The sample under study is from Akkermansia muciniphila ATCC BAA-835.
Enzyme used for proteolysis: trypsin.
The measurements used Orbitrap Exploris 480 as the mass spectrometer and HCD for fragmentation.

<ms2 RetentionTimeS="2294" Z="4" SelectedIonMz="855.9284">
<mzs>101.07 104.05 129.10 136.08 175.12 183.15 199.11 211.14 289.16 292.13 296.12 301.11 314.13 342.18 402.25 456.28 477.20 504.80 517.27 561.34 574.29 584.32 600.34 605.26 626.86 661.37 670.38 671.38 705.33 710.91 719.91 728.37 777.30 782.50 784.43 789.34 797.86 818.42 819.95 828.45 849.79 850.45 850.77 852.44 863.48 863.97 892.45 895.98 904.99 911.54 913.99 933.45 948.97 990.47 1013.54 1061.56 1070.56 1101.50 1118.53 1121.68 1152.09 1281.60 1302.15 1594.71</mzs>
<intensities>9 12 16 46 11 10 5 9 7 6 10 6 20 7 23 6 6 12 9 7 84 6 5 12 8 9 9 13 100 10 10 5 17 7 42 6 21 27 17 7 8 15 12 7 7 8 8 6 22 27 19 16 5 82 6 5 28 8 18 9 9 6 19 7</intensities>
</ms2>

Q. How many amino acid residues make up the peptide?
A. Number of residues: 31.

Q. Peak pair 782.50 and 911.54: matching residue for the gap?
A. That is a gap of 129.04, so it matches glutamate (E) (residue mass 129.04).

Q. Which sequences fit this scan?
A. KAKPIMLEPIMSVEASTPTDYQGDIMGDLNR (confident, 99%)

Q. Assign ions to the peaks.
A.
m/z 101.07: Imm-Q
m/z 104.05: Imm-M
m/z 136.08: Imm-Y
m/z 175.12: y1
m/z 183.15: internal-PI-28
m/z 199.11: internal-TP
m/z 211.14: internal-PI
m/z 289.16: y2
m/z 292.13: internal-YQ
m/z 296.12: internal-PTD-18
m/z 301.11: internal-QGD
m/z 314.13: internal-PTD
m/z 342.18: internal-PIM
m/z 402.25: y3
m/z 456.28: b8^2
m/z 477.20: internal-PTDY
m/z 504.80: b9^2
m/z 517.27: y4
m/z 561.34: b10^2
m/z 574.29: y5
m/z 605.26: internal-PTDYQ
m/z 626.86: b11^2
m/z 661.37: b12-18^2
m/z 670.38: b12^2
m/z 705.33: y6
m/z 710.91: b13-18^2
m/z 719.91: b13^2
m/z 782.50: b7
m/z 784.43: b14^2
m/z 789.34: y14-17^2
m/z 797.86: y14^2
m/z 818.42: y7
m/z 819.95: b15^2
m/z 904.99: b17-18^2
m/z 911.54: b8
m/z 913.99: b17^2
m/z 933.45: y8
m/z 990.47: y9
m/z 1061.56: b20-18^2
m/z 1070.56: b20^2
m/z 1101.50: y10-17
m/z 1118.53: y10
m/z 1121.68: b10
m/z 1152.09: b21^2
m/z 1281.60: y11
m/z 1302.15: b24^2
m/z 1594.71: y14

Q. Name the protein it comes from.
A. Elongation factor G (fusA, B2UMU2), residues 618 to 648.

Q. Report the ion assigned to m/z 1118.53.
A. The signal at m/z 1118.53 corresponds to y10, namely the last 10 residues (QGDIMGDLNR), charge 1+.

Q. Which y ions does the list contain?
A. y1, y2, y3, y4, y5, y6, y7, y8, y9, y10, y11 and y14.

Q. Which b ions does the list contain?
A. b7, b8, b9, b10, b11, b12, b13, b14, b15, b17, b20, b21 and b24.